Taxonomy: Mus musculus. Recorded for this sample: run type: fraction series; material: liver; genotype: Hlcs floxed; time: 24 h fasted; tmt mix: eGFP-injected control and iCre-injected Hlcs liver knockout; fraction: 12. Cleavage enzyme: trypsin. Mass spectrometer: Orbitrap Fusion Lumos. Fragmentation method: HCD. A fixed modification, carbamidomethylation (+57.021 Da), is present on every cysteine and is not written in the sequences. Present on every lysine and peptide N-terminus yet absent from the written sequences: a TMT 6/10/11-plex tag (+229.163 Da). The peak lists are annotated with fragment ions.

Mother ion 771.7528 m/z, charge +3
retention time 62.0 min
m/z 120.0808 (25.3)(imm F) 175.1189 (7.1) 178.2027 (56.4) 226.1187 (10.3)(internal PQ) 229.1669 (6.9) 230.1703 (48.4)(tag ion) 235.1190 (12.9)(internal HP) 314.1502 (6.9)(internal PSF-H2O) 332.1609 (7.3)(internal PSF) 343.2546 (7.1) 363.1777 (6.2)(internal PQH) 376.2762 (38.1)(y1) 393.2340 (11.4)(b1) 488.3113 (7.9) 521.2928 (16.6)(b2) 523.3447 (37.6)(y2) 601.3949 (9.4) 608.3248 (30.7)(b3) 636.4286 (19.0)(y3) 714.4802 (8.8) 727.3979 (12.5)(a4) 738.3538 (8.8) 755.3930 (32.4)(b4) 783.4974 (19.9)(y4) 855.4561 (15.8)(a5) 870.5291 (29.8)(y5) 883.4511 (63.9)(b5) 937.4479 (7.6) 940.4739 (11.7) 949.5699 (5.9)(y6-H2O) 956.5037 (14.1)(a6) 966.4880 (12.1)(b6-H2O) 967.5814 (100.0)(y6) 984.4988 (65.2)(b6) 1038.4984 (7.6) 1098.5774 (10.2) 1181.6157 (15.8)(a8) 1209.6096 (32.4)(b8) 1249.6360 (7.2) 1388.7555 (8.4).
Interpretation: YQSFQTPQHPSFLFK, 0.99
Modifications: only the fixed ones; Molecular formula: C105[13C]8H163N23[15N]2O27; Calculated mass: 2312.2359 Da; Precursor mass error: +0.3 ppm; Bond coverage: 13 of 14; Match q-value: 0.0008; Protein match: Galectin-3-binding protein (Lgals3bp, Q07797); Species: Mus musculus; Observed mass: 2312.237 Da; Residues the ladder does not order: P7-Q8